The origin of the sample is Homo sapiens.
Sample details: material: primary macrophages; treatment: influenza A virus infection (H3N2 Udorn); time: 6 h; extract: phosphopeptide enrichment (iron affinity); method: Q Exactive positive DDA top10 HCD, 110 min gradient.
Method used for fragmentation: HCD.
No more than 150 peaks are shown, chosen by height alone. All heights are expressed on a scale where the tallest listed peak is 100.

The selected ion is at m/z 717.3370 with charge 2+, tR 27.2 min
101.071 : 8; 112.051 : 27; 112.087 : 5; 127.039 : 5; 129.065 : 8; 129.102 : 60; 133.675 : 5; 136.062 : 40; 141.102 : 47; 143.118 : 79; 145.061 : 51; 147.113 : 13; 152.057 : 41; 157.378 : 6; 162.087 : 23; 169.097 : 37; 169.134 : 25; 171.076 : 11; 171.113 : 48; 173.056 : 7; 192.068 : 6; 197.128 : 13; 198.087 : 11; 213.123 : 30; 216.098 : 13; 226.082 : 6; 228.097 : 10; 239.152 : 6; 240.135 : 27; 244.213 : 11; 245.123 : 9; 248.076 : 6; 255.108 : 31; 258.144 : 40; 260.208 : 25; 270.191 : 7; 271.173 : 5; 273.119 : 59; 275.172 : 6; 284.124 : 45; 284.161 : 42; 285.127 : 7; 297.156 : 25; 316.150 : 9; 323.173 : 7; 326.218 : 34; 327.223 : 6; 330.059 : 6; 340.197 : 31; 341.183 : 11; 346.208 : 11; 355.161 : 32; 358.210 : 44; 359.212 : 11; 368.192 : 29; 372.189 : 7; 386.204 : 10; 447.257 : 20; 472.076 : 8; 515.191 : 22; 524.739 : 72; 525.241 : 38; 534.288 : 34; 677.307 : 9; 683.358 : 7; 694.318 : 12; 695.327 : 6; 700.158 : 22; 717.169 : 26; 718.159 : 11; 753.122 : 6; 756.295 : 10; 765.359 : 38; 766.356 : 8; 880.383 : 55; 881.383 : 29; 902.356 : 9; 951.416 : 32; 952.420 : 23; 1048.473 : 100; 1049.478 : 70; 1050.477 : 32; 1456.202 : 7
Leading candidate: GLSGAPADAC(cam)STAQK (99%)
Molecular formula: C57H96N18O23S | Mass error: -1.5 ppm | Bonds covered: 12 of 14 | Protein's organism: Homo sapiens
Peak labels:
101.071: immonium Q
129.102: y1-H2O
143.118: a2
147.113: y1
171.113: b2
198.087: int. SGA-H2O
216.098: int. SGA
240.135: b3-H2O
258.144: b3
275.172: y2
284.124: int. PAD
285.127: int. PAD M+1
297.156: b4-H2O
346.208: y3
355.161: int. APAD
358.210: a5
359.212: a5 M+1
368.192: b5-H2O
386.204: b5
447.257: y4
515.191: int. PADAC(cam)
524.739: y10^2
525.241: y10^2 M+1
534.288: y5
694.318: y6
695.327: y6 M+1
765.359: y7
766.356: y7 M+1
880.383: y8
881.383: y8 M+1
951.416: y9
952.420: y9 M+1
1048.473: y10
1049.478: y10 M+1
1050.477: y10 M+2